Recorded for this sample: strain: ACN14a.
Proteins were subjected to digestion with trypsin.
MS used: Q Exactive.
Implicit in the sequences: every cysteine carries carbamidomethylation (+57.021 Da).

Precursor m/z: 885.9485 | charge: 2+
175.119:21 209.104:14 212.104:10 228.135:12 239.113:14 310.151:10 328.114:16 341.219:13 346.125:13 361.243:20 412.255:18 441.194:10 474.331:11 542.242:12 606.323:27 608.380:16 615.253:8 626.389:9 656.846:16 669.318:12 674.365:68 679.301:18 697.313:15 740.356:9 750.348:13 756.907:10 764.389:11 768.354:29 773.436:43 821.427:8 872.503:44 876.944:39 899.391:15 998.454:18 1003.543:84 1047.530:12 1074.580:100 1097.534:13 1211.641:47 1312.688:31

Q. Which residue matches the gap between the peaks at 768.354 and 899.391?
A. The spacing of 131.037 matches methionine (M), whose residue mass is 131.040.

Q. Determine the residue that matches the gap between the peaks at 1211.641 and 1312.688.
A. The peaks are 101.047 apart, matching threonine (T) with residue mass 101.048.

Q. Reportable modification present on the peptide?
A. None to report.

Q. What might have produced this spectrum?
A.
  EESITHAMVVPTMLGR (prob. 0.99)

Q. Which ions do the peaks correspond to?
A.
m/z 175.119: y1
m/z 674.365: y6
m/z 773.436: y7
m/z 872.503: y8
m/z 1003.543: y9
m/z 1074.580: y10
m/z 1211.641: y11
m/z 606.323: y11 2+
m/z 1312.688: y12
m/z 656.846: y12 2+
m/z 756.907: y14 2+
m/z 821.427: y15 2+
m/z 346.125: b3
m/z 697.313: b6
m/z 768.354: b7
m/z 899.391: b8
m/z 998.454: b9
m/z 1097.534: b10
m/z 328.114: b3-H2O
m/z 441.194: b4-H2O
m/z 542.242: b5-H2O
m/z 679.301: b6-H2O
m/z 750.348: b7-H2O
m/z 669.318: a6
m/z 740.356: a7
m/z 876.944: precursor-H2O 2+
m/z 209.104: int HA
m/z 239.113: int TH
m/z 310.151: int THA

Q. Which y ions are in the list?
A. y1, y6, y7, y8, y9, y10, y11, y12, y14 and y15.

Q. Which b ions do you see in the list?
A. b3, b6, b7, b8, b9 and b10.

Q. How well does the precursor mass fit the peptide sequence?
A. With a calculated m/z of 885.9475, the error comes to +1.1 ppm.